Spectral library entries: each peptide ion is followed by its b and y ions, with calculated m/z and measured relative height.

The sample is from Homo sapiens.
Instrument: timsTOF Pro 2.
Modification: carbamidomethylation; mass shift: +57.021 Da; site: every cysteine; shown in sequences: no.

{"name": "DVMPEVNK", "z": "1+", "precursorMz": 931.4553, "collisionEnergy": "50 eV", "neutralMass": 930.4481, "data": [[816.428,21,"y7"],[717.360,41,"y6"],[671.307,62,"b6"],[586.320,100,"y5"],[489.267,91,"y4"]]}

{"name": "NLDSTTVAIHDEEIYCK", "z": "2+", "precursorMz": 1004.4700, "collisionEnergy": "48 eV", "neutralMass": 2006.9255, "data": [[1538.733,34,"b14"],[1477.699,61,"y12"],[1376.651,34,"y11"],[1277.583,57,"y10"],[1206.546,42,"y9"],[1093.462,25,"y8"],[956.403,100,"y7"],[632.289,47,"b6"],[583.291,6,"y4"],[531.241,48,"b5"],[470.207,60,"y3"],[430.193,66,"b4"]]}

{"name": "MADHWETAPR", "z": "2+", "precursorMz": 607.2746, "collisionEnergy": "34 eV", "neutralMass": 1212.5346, "data": [[1082.501,47,"y9"],[896.437,84,"y7"],[759.378,81,"y6"],[573.299,84,"y5"],[444.257,100,"y4"]]}

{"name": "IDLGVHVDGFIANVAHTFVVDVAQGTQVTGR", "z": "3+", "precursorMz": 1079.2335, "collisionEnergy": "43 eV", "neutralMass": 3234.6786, "data": [[1351.700,44,"b13"],[1338.693,70,"b26^2+"],[1329.712,21,"y13"],[1053.536,100,"b10"],[1035.540,32,"y20^2+"],[917.480,42,"y9"],[734.420,19,"b7"],[718.384,67,"y7"],[661.363,69,"y6"],[560.315,52,"y5"]]}

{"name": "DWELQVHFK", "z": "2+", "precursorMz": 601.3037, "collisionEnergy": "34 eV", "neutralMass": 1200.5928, "data": [[1055.495,44,"b8"],[900.494,100,"y7"],[771.451,88,"y6"],[530.309,54,"y4"],[431.240,48,"y3"]]}

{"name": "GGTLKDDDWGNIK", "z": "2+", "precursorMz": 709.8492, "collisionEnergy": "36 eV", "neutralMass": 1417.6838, "data": [[1272.585,54,"b12"],[1203.600,19,"y10"],[1090.516,78,"y9"],[1045.458,14,"b10"],[988.437,85,"b9"],[962.421,49,"y8"],[847.394,74,"y7"],[802.358,60,"b8"],[732.367,48,"y6"],[687.331,66,"b7"],[617.341,78,"y5"],[572.304,54,"b6"],[431.261,42,"y4"],[260.197,100,"y2"]]}

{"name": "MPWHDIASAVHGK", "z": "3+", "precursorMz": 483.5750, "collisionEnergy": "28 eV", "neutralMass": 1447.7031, "data": [[1034.538,31,"y10"],[1009.456,15,"b9"],[897.479,44,"y9"],[851.387,36,"b7"],[782.452,58,"y8"],[780.350,64,"b6"],[669.368,31,"y7"],[667.266,57,"b5"],[659.339,100,"y12^2+"],[598.331,69,"y6"],[552.239,36,"b4"],[517.773,79,"y10^2+"],[511.299,40,"y5"],[440.262,27,"y4"],[426.197,87,"b7^2+"],[415.180,57,"b3"],[341.193,60,"y3"]]}

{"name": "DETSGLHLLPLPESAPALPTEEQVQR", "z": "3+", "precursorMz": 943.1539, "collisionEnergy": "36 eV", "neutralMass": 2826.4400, "data": [[1560.790,7,"b15"],[1489.753,6,"b14"],[1425.733,9,"y13"],[1402.721,1,"b13"],[1338.701,11,"y12"],[1327.171,4,"b25^2+"],[1267.664,43,"y11"],[1263.142,7,"b24^2+"],[1213.608,10,"b23^2+"],[1176.626,34,"b11"],[1170.611,13,"y10"],[1149.579,8,"b22^2+"],[1113.100,8,"y20^2+"],[1099.574,15,"y9"],[1085.057,9,"b21^2+"],[1063.542,4,"b10"],[1020.536,7,"b20^2+"],[988.028,5,"y18^2+"],[986.490,100,"y8"],[970.012,12,"b19^2+"],[966.489,39,"b9"],[931.486,13,"y17^2+"],[921.486,46,"b18^2+"],[889.437,15,"y7"],[882.960,8,"y16^2+"],[864.944,23,"b17^2+"],[853.405,15,"b8"],[829.425,14,"b16^2+"],[826.418,22,"y15^2+"],[788.390,4,"y6"],[780.899,27,"b15^2+"],[777.892,8,"y14^2+"],[745.380,23,"b14^2+"],[740.321,4,"b7"],[713.370,9,"y13^2+"],[701.864,12,"b13^2+"],[669.854,28,"y12^2+"],[659.347,11,"y5"],[637.343,8,"b12^2+"],[634.336,95,"y11^2+"],[603.262,2,"b6"],[588.817,9,"b11^2+"],[585.809,4,"y10^2+"],[550.291,26,"y9^2+"],[532.275,15,"b10^2+"],[530.305,13,"y4"],[493.749,49,"y8^2+"],[490.178,8,"b5"],[483.748,7,"b9^2+"],[402.246,7,"y3"],[346.124,9,"b3"],[330.177,12,"y5^2+"]]}